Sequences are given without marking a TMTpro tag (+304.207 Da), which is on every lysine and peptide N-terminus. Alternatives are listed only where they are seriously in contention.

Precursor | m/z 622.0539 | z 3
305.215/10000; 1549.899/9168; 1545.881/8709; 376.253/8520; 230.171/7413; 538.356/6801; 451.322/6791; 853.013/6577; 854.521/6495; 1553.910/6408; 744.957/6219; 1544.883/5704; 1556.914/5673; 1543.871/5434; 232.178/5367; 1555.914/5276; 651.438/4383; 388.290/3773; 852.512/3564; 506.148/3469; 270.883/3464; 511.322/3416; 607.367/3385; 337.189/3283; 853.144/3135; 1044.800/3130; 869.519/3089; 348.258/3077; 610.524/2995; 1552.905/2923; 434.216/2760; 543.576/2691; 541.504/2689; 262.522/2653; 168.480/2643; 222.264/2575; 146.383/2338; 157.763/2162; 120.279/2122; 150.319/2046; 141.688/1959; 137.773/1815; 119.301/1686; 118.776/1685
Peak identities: 451.322 = y1, 538.356 = y2, 651.438 = y3, 744.957 = y8^2, 376.253 = b1, 607.367 = b6^2, 348.258 = a1, 511.322 = a2, 305.215 = cleaved tag
Shortlist:
1) AYGKNALSK (prob. 0.95)
Modifications: only the fixed ones | Calculated monoisotopic mass: 1863.1400 Da | Precursor mass error: -0.1 ppm | Taxon: Mus musculus | Precursor neutral mass: 1863.140 Da

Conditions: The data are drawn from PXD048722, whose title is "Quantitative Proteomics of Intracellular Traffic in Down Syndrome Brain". Species: Mus musculus. Sample conditions: strain: Ts65Dn x B6C3F1 offspring; material: cerebral cortex synaptic fraction; extract: Triton-insoluble synaptic fraction. The peptides come from proteins digested with trypsin. For these measurements the instrument was Orbitrap Fusion.